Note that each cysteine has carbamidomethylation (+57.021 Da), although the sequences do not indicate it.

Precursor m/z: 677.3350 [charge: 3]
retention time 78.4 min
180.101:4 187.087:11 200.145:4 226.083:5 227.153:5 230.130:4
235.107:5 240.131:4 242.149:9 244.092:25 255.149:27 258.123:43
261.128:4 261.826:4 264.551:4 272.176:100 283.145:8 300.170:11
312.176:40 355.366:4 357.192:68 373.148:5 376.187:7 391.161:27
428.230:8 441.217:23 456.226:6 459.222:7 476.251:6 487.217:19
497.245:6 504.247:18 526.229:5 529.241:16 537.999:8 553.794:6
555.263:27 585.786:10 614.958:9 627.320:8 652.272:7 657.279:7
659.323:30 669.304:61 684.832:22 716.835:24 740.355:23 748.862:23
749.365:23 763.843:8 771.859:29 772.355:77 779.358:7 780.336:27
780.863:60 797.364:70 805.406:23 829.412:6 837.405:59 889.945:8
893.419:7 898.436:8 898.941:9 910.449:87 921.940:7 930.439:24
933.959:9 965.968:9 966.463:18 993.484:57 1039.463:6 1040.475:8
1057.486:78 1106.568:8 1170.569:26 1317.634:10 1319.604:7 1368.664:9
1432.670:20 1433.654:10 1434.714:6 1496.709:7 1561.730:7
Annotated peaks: 230.13 is int(AW-CO); 242.15 is int(IQ); 244.09 is int(QD); 258.12 is int(AW); 261.13 is int(IM[Oxidation]); 272.18 is int(WI-CO); 300.17 is int(WI); 312.18 is y2+; 357.19 is b3+; 376.19 is int(DFI); 391.16 is int(QDF); 428.23 is int(WIQ); 441.22 is y3+; 497.25 is y8-CH4SO++; 504.25 is int(IQDF); 529.24 is y8++; 555.26 is y4+; 585.79 is y9++; 627.32 is y10-CH4SO++; 652.27 is y5-NH3+; 659.32 is y10++; 669.30 is y5+; 684.83 is y11-CH4SO++; 716.84 is y11++; 748.86 is y12-CH4SO++; 749.37 is y12-CH4SO++ isotope; 771.86 is y12-H2O++; 772.36 is y12-NH3++; 779.36 is y6-H2O+; 780.34 is y6-NH3+; 780.86 is y12++; 797.36 is y6+; 805.41 is y13-CH4SO++; 837.41 is y13++; 893.42 is y7-NH3+; 910.45 is y7+; 921.94 is y14-NH3++; 930.44 is y14++; 933.96 is y15-CH4SO++; 965.97 is y15++; 966.46 is y15++ isotope; 993.48 is y8-CH4SO+; 1039.46 is y8-H2O+; 1057.49 is y8+; 1106.57 is y9-CH4SO+; 1170.57 is y9+; 1317.63 is y10+; 1368.66 is y11-CH4SO+; 1432.67 is y11+
Proposed peptide: VAWIQDFIM[Oxidation]LQNNEHR
Match probability: 99%
Modifications: oxidation on M9
Elemental formula: C90H136N26O26S
Monoisotopic mass: 2028.9840 Da
Error: -0.4 ppm
Bond coverage: 14 of 15
Neutral mass: 2028.983 Da
Order not fixed by the main ion series: H15-R16

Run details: Sampled organism(s): Homo sapiens. Conditions of this sample: material: exosomes (extracellular vesicles) from AML blasts; clinical group: acute myeloid leukemia; method: LC-MS/MS, Q Exactive. Proteins were digested with trypsin. Fragmentation was carried out by HCD.